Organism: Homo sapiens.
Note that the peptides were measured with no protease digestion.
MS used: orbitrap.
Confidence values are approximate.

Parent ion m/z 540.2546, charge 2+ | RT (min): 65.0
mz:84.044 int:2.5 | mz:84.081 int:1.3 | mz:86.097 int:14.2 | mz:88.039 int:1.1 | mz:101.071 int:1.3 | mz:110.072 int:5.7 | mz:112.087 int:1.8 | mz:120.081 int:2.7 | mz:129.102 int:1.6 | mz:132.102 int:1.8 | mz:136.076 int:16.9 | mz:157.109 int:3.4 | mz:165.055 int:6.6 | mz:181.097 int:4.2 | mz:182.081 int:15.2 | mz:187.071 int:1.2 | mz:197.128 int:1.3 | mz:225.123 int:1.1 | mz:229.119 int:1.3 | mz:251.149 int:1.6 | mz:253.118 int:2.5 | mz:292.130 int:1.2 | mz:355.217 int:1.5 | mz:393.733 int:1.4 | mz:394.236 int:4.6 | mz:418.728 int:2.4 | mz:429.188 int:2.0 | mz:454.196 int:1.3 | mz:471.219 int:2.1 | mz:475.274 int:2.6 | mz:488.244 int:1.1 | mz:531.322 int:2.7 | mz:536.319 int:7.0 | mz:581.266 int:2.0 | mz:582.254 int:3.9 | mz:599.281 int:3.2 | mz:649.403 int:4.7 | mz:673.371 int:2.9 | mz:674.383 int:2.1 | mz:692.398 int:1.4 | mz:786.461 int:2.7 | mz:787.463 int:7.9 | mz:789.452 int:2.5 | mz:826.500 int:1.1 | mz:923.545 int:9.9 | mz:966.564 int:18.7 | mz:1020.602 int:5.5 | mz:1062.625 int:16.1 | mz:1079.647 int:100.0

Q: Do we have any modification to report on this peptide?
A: Modifications to report: none.

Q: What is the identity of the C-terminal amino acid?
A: Y = tyrosine.

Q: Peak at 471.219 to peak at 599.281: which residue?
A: They sit 128.062 apart, and that matches glutamine (Q) (residue mass 128.059).

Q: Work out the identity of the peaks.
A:
m/z 84.044: immonium Q-NH3
m/z 86.097: immonium L/I
m/z 88.039: immonium D
m/z 101.071: a1
m/z 136.076: immonium Y
m/z 182.081: y1
m/z 225.123: b2-NH3
m/z 253.118: y2
m/z 454.196: b4-NH3
m/z 471.219: b4
m/z 581.266: b5-H2O
m/z 582.254: b5-NH3
m/z 599.281: b5

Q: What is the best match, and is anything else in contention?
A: QLDNQLDAY [0.99]

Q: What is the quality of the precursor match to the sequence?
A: Compared with the calculated m/z (540.2538), the error amounts to +1.4 ppm.

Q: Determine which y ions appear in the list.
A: y1 and y2.

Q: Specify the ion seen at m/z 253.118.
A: The peak at m/z 253.118 is y2: the last 2 residues (AY), charge 1+.